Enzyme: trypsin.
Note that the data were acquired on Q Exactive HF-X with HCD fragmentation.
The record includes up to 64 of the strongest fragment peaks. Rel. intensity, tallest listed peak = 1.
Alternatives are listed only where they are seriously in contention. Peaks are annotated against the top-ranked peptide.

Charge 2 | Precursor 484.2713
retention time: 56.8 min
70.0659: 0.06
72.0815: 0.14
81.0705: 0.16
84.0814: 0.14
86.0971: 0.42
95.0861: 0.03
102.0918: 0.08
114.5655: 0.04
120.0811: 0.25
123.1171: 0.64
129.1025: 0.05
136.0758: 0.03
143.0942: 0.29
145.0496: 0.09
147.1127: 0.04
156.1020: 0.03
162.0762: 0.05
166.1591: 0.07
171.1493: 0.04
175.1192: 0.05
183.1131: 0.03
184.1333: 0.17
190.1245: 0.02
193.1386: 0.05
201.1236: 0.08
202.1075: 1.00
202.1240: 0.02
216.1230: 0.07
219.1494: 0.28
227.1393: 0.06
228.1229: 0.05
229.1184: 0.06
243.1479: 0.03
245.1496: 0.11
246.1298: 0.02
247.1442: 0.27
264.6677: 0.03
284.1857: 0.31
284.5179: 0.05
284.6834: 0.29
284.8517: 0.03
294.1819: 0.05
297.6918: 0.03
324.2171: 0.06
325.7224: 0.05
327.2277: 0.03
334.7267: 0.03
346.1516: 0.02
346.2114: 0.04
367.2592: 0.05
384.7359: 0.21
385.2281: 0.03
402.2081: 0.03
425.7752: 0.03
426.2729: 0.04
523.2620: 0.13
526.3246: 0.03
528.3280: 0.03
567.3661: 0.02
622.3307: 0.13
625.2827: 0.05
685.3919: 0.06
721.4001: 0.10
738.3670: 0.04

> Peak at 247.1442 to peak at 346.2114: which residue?
Here the gap is 99.0672, a match for valine (V) with its residue mass of 99.0684.

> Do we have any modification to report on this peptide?
Negative.

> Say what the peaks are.
175.1192  y1
523.2620  y5
622.3307  y6
721.4001  y7
247.1442  b2
346.2114  b3
219.1494  a2
72.0815  immonium V
120.0811  immonium F

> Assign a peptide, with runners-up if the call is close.
- VFVVGGFSR - 99%

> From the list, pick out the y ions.
y1, y5, y6 and y7.

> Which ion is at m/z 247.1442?
The signal at m/z 247.1442 corresponds to b2, namely the first 2 residues (VF), charge 1+.

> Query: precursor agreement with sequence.
Referenced to the computed m/z of 484.2716, the error is -0.7 ppm.